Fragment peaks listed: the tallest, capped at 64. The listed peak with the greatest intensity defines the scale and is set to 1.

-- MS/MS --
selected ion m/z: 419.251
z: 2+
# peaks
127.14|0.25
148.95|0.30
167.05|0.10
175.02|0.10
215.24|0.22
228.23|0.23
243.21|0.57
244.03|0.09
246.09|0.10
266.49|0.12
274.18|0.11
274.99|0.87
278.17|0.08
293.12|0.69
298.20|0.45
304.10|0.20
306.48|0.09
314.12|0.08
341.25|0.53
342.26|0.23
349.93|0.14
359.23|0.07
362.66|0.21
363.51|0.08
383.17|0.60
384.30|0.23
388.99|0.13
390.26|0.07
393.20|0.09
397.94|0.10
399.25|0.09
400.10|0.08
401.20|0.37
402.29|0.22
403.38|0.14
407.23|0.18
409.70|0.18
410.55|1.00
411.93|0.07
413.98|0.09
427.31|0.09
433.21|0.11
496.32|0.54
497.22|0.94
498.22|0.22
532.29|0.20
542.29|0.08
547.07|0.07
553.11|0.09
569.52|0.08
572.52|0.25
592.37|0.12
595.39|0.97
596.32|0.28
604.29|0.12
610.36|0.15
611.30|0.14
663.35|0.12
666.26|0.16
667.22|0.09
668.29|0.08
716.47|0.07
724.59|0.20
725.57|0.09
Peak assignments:
175.02 → y1 +R
246.09 → y2 +A
383.17 → y3 +H
496.32 → y4 +I
595.39 → y5 +V
298.20 → y5^2
724.59 → y6 +E
243.21 → b2 +LE
342.26 → b3 +V
592.37 → b5 +IH
663.35 → b6 +A
215.24 → a2
314.12 → a3
410.55 → parent-H2O^2
596.32 → y5 iso1
725.57 → y6 iso1
Matches:
1) LEVIHAR (prob. 0.99)
Modified residues: none
Calculated monoisotopic mass: 836.4868 Da
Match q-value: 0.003
Specificity: one end was not made by the enzyme

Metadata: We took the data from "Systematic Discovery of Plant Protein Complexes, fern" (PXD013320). The origin of the sample is Ceratopteris richardii. The sample: run type: fraction series; material: frond extract; extract: native extract, size exclusion chromatography. Digested with trypsin. Instrument for these spectra: Orbitrap Fusion. MS2 resolution: low (0.5 m/z tolerance).